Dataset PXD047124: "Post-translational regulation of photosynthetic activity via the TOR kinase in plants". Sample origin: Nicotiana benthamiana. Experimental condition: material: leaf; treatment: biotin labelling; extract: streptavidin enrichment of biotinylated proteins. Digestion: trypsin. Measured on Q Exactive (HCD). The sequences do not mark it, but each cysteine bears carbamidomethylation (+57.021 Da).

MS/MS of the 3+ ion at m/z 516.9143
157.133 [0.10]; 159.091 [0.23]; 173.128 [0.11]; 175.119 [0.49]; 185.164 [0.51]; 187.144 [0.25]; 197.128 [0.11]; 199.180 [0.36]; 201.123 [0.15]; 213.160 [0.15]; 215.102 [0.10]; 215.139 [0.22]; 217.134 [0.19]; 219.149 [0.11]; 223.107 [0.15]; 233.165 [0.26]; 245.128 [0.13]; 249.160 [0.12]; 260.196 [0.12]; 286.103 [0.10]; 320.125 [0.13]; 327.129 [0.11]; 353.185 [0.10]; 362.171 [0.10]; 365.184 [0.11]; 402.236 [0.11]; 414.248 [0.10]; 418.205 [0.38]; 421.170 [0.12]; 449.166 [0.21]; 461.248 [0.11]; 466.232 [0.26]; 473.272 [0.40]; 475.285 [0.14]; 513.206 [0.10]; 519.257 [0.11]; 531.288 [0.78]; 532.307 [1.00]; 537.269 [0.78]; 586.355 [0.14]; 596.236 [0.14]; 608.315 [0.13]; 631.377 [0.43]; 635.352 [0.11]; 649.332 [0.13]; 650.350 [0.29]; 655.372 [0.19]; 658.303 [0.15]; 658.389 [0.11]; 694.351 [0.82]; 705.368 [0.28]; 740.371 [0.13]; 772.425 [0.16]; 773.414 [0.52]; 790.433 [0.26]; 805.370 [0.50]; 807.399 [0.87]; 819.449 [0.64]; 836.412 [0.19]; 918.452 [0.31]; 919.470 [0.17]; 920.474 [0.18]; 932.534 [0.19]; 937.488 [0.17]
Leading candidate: ESSYFVDAIATM(ox)AK, 90%
Modified residues: oxidation on M12 | Molecular formula: C68H105N15O24S | Error: +2.1 ppm | Intensity explained: 20% | Backbone bonds with an ion: 5 of 13 | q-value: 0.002 | Observed mass: 1547.721 Da | Stretches of unproven order: E1-V6, D7-A8, M12-K14
Annotated peaks: 201.123 y2-17, 286.103 b3-18, 365.184 y3, 449.166 b4-18, 466.232 y4, 473.272 y5-64, 519.257 y5-18, 537.269 y5, 586.355 y6-64, 596.236 b5-18, 650.350 y6, 658.303 y12-17(2+), 836.412 y8, 918.452 y9-17